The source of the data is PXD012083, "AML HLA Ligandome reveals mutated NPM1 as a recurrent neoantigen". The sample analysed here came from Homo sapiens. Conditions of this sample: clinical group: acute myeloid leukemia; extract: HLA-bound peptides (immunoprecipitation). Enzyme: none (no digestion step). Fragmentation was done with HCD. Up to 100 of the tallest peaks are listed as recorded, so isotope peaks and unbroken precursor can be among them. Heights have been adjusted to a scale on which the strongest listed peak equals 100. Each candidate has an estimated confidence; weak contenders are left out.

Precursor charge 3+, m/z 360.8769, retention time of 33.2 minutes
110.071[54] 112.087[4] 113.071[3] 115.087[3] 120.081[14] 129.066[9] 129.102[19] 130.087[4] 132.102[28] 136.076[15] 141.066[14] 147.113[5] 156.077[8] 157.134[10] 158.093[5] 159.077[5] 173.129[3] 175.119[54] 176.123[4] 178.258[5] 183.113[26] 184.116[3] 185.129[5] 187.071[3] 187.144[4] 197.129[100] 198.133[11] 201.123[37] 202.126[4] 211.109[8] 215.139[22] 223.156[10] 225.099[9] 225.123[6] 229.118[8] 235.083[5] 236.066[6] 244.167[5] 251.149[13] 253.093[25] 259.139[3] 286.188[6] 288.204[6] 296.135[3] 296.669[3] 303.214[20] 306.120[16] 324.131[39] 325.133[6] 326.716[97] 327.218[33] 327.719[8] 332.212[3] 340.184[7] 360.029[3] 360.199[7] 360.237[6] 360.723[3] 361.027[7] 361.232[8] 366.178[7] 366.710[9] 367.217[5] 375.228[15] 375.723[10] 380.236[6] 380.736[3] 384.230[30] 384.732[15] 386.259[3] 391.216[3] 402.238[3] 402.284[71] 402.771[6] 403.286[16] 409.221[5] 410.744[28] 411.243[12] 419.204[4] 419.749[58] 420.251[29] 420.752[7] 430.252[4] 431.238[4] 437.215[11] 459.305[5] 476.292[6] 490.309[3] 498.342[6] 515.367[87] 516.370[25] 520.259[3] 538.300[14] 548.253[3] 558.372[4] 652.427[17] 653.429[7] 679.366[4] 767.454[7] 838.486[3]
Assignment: ELADHLVKR
Confidence: near certain, 99%
Modifications: none
Chemical formula: C47H81N15O14
Precursor mass error: +0.1 ppm
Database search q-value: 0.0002
Species: Homo sapiens
Stretches of unproven order: none
Annotation: 175.119: y1, 303.214: y2, 402.284: y3, 515.367: y4, 652.427: y5, 326.716: y5^2, 767.454: y6, 384.230: y6^2, 838.486: y7, 419.749: y7^2, 476.292: y8^2, 158.093: y1-17, 286.188: y2-17, 498.342: y4-17, 375.228: y6-18^2, 410.744: y7-18^2, 225.123: b2-18, 548.253: b5-18, 215.139: a2, 157.134: internal LA-28, 159.077: internal AD-28, 185.129: internal LA, 187.071: internal AD, 223.156: internal HL-28, 225.099: internal DH-28, 251.149: internal HL, 253.093: internal DH, 324.131: internal ADH, 366.178: internal DHL, 437.215: internal LADH, 110.071: imm. H, 112.087: imm. R-17, 176.123: y1+i, 325.133: internal ADH+i, 327.218: y5^2+i, 327.719: y5^2+2i, 384.732: y6^2+i, 403.286: y3+i, 411.243: y7-18^2+i, 420.251: y7^2+i, 420.752: y7^2+2i, 516.370: y4+i, 653.429: y5+i